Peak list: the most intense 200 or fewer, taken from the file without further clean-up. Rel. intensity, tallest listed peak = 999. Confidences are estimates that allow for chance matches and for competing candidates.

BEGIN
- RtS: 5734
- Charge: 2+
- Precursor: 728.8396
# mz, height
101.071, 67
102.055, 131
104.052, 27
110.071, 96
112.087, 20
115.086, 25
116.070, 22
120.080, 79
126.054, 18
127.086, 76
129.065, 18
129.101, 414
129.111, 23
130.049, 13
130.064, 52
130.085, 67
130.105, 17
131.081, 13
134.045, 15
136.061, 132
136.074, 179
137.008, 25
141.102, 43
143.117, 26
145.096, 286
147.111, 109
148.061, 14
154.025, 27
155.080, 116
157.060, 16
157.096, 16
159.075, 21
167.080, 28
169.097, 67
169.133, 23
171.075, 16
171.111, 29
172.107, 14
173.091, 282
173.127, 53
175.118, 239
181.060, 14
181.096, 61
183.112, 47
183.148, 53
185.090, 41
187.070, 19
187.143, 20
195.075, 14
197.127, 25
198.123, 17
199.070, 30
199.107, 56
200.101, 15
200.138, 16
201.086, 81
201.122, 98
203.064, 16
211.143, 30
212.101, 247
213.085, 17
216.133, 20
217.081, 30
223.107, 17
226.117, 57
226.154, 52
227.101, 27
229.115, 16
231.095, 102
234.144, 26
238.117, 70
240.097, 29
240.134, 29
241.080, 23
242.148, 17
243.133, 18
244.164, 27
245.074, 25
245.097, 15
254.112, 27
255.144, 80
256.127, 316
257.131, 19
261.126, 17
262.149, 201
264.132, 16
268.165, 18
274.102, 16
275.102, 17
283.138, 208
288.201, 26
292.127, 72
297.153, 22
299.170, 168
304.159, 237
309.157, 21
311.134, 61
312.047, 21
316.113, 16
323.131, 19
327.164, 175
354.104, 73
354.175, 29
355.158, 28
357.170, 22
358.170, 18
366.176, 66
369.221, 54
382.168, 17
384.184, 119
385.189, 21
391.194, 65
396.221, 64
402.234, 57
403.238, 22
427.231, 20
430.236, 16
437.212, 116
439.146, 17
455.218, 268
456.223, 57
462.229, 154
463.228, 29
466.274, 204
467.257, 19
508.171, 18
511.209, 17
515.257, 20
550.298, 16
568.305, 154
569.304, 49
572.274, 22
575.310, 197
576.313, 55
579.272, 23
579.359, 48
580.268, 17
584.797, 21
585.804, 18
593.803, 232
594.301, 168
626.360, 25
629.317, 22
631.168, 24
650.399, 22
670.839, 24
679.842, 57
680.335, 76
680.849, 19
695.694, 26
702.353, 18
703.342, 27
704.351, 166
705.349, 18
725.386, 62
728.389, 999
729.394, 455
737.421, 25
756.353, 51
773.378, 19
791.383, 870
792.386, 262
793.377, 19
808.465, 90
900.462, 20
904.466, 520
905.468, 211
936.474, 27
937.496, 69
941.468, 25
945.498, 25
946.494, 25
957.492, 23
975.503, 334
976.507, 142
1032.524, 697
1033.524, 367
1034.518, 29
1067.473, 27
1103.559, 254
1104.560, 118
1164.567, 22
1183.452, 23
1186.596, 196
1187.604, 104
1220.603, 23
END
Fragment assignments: 175.118 y1+ +R | 262.149 y2+ +S | 391.194 y3+ +E | 462.229 y4+ +A | 575.310 y5+ +L | 704.351 y6+ +E | 791.383 y7+ +S | 904.466 y8+ +I | 975.503 y9+ +A | 1032.524 y10+ +G | 1103.559 y11+ +A | 173.091 b2+ +TA | 354.104 b3+ +T[Phospho] | 773.378 y7-H2O+ | 957.492 y9-H2O+ | 1186.596 y12-H3PO4+ | 593.803 y12-H3PO4++ | 629.317 y13-H3PO4++ | 155.080 b2-H2O+ | 256.127 b3-H3PO4+ | 327.164 b4-H3PO4+ | 384.184 b5-H3PO4+ | 455.218 b6-H3PO4+ | 568.305 b7-H3PO4+ | 145.096 a2+ | 679.842 p-H3PO4++ | 101.071 int(AG-CO) | 129.065 int(AG) | 173.127 int(IS-CO) | 183.112 int(IS-H2O) | 199.070 int(SE-H2O) | 200.101 int(AGA) | 201.086 int(AE) | 201.122 int(IS) | 217.081 int(SE) | 242.148 int(GAI) | 243.133 int(EL) | 102.055 imm. E | 112.087 imm. R-NH3 | 129.111 imm. R | 257.131 b3-H3PO4+ iso1 | 385.189 b5-H3PO4+ iso1 | 456.223 b6-H3PO4+ iso1 | 463.228 y4+ iso1 | 569.304 b7-H3PO4+ iso1 | 576.313 y5+ iso1 | 594.301 y12-H3PO4++ iso1 | 705.349 y6+ iso1 | 792.386 y7+ iso1 | 905.468 y8+ iso1 | 976.507 y9+ iso1 | 1033.524 y10+ iso1 | 1034.518 y10+ iso2 | 1104.560 y11+ iso1 | 1187.604 y12-H3PO4+ iso1
Top candidate: TAT[Phospho]AGAISELAESR
Conf.: 99%
Other possibilities: none in contention
PTMs: phosphorylation on T3 | Molecular formula: C56H98N17O26P | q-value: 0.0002 | Protein's organism: Macaca mulatta | Measured neutral mass: 1455.665 Da

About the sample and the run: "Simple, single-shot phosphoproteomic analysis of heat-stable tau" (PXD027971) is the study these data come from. Organisms in this study: Macaca mulatta and Rattus norvegicus. Conditions of this sample: material: dorsolateral prefrontal cortex; time: 15.5 years of age; age group: young; extract: heat-stable fraction, TiO2 phosphopeptide enrichment. Proteins were proteolysed with trypsin. Data acquired on Q Exactive.